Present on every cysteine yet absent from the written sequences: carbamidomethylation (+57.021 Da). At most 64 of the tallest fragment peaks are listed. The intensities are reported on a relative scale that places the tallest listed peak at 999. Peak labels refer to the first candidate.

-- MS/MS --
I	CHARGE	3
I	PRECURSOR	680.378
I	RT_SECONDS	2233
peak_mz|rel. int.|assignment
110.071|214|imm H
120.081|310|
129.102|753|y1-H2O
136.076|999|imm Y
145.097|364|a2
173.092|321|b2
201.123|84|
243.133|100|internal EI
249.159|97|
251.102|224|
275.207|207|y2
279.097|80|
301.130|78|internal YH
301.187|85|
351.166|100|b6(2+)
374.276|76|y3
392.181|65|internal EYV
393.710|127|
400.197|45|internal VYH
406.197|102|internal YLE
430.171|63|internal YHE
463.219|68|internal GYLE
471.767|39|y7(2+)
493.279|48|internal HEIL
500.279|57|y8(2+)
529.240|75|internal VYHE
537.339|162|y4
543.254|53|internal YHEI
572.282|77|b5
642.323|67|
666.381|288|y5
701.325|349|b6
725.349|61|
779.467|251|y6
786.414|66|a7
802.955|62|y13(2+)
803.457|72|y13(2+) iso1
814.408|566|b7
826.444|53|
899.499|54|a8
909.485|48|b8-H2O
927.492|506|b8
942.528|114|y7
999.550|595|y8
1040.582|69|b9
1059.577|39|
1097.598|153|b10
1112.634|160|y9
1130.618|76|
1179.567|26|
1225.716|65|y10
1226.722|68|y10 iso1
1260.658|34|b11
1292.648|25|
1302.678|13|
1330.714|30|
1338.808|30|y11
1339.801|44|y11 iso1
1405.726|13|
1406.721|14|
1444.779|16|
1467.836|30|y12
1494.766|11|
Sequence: TAVYHEILIGYLEYVKK (prob. 0.99)
Calculated mass: 2038.1139 Da | Share of listed intensity explained: 84% | Bonds covered: 13 of 16

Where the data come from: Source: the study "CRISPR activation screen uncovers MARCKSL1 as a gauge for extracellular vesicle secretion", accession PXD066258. This one is from Homo sapiens. The study asks how cells balance plasma membrane budding and late endosome fusion in extracellular vesicle release, following up a CRISPRa screen that identified MARCKSL1 as a regulator of CD63 surface display. These runs are gel bands from TurboID proximity biotinylation pull-downs used to find MARCKSL1 interaction partners in human cells. TurboID streptavidin pull-down gel bands; reduction, alkylation, in-gel trypsin digestion. Cleavage enzyme: trypsin. Fragmented using HCD.